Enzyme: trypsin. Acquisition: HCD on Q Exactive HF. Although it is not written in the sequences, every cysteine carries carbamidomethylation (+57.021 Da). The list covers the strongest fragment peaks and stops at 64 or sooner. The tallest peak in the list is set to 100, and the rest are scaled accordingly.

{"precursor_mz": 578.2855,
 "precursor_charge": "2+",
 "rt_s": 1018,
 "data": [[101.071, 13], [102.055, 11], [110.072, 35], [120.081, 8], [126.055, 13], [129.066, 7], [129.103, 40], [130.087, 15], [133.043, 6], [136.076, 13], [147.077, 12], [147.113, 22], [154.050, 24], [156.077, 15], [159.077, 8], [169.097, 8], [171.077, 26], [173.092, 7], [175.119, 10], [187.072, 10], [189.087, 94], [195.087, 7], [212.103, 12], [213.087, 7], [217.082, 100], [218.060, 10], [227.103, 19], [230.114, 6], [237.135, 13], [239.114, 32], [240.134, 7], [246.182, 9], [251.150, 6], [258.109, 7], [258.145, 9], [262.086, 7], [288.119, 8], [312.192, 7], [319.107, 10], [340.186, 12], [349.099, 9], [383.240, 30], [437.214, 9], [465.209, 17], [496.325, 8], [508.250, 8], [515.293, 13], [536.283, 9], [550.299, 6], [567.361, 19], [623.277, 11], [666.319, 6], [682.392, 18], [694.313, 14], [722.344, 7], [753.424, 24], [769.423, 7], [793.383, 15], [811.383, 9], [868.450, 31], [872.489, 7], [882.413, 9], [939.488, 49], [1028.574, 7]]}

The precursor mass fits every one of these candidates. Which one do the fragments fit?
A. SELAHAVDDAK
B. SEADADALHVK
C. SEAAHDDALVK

Option B: SEADADALHVK. In terms of matched b and y ions, the counts are 3 for A, 11 for B and 6 for C.

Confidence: secure
Peak labels:
imm E	102.055
imm H	110.072
y1-H2O	129.103
y1-NH3	130.087
y1	147.113
internal AD-CO	159.077
internal AD	187.072
a2	189.087
b2	217.082
internal HV	237.135
y2	246.182
internal LH	251.150
internal ADA	258.109
b3	288.119
y3	383.240
internal DALH	437.214
y4	496.325
y5	567.361
y6	682.392
y7	753.424
y8	868.450
y9	939.488